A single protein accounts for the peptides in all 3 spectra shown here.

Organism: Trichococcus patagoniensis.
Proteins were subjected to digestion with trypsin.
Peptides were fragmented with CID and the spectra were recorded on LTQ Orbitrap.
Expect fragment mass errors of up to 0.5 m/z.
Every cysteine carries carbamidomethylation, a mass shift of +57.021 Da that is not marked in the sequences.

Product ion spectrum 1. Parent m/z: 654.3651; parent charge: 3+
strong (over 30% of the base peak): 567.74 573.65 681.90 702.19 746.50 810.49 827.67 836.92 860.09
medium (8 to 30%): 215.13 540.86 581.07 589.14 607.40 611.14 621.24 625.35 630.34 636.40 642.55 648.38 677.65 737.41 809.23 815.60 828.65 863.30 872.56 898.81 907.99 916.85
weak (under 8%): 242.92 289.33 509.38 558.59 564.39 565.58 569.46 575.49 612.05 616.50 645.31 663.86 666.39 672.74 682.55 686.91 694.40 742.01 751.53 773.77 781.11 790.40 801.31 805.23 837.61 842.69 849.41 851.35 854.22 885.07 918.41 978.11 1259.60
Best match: EIVKELDRYIIGQDAAK
How sure: very strong, 99%
Matched peaks: a2 at 215.13; b2 at 242.92; y14+++ at 540.86; y10++ at 567.74; b9++ or y15+++ at 573.65; b5-H2O at 581.07; y6 at 589.14; b10-H2O++ at 621.24; y11++ at 625.35; b10++ at 630.34; p-H2O+++ at 648.38; y12++ at 681.90; b11++ at 686.91; b6-H2O at 694.40; y7 at 702.19; y13-H2O++ at 737.41; y13++ at 746.50; b7-H2O at 809.23; y14++ at 810.49; b14++ at 836.92; y15++ at 860.09; b15-H2O++ at 863.30; b15++ at 872.56; b16-H2O++ at 898.81; b16++ at 907.99; y16++ at 916.85; b10 at 1259.60

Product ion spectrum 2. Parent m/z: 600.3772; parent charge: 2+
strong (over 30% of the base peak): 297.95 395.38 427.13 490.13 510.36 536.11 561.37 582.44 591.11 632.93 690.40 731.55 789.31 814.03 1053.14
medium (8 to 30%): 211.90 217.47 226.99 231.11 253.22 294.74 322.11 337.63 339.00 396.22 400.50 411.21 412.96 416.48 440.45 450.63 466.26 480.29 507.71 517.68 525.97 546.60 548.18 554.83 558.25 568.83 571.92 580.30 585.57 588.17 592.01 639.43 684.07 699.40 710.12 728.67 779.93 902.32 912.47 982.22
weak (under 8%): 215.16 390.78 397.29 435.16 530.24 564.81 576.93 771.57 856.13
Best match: LALLVEAPFVK
How sure: very strong, 99%
Matched peaks: b3 at 297.95; y7++ at 395.38; b4 at 411.21; y4 at 490.13; b5 at 510.36; y5 at 561.37; p-H2O++ at 591.11; b6 at 639.43; y6 at 690.40; b7 at 710.12; y7 at 789.31; y8 at 902.32

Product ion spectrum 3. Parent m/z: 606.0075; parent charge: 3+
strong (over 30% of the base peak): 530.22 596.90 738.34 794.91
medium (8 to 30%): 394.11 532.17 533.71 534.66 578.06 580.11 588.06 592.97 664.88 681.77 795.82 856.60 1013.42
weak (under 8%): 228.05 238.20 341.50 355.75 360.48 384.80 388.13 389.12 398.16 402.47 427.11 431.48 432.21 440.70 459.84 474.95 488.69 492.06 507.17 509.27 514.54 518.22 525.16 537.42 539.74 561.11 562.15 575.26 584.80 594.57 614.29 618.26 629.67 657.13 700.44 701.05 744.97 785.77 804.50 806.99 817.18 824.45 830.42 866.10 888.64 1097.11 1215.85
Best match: NILM[Oxidation]IGPTGVGKTELTR
How sure: very strong, 99%
Matched peaks: b2 at 228.05; y4 at 518.22; y15+++ at 530.22; y11++ at 580.11; y13++ at 664.88; y14++ at 738.34; y15++ at 794.91; y7 at 804.50; b8 at 856.60; y12 at 1215.85

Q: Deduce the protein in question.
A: ATP-dependent protease ATPase subunit HslU (hslU, A0A2T5IKV0).

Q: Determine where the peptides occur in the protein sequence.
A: EIVKELDRYIIGQDAAK (11-27), NILMIGPTGVGKTELTR (55-71), LALLVEAPFVK (73-83).

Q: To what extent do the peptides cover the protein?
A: 45 of 469 residues; coverage 10%.